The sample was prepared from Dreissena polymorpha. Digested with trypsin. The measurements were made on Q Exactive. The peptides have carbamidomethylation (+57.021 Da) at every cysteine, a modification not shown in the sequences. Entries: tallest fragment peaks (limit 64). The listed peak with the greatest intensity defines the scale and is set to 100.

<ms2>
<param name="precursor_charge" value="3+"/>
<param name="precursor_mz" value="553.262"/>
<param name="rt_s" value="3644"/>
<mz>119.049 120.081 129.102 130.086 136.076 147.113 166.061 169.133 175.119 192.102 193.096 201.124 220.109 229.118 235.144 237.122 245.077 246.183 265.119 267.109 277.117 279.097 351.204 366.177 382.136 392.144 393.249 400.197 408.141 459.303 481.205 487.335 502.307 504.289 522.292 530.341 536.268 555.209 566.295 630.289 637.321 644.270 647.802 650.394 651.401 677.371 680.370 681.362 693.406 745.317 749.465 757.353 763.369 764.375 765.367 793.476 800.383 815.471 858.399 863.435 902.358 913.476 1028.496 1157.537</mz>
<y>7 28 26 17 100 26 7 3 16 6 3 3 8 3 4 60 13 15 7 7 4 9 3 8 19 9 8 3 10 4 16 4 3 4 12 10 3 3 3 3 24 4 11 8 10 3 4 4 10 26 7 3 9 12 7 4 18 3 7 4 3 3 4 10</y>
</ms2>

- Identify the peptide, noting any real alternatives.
  TYVHEDIYDEFVK
Probability correct: 99%
Not ruled out: none

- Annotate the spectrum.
  120.081 is imm(F), 129.102 is y1-H2O, 130.086 is y1-NH3, 136.076 is imm(Y), 147.113 is y1, 201.124 is int(DI-CO), 229.118 is int(DI), 237.122 is a2, 245.077 is int(ED), 246.183 is y2, 265.119 is b2, 267.109 is int(HE), 277.117 is int(EF), 279.097 is int(YD), 366.177 is int(VHE), 382.136 is int(HED), 392.144 is int(DEF), 393.249 is y3, 400.197 is int(YVH), 408.141 is int(YDE), 481.205 is int(VHED), 522.292 is y4, 555.209 is int(YDEF), 630.289 is b5, 637.321 is y5, 647.802 is y10^2, 745.317 is b6, 800.383 is y6, 858.399 is b7, 913.476 is y7, 1028.496 is y8, 1157.537 is y9

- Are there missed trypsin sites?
  It has none.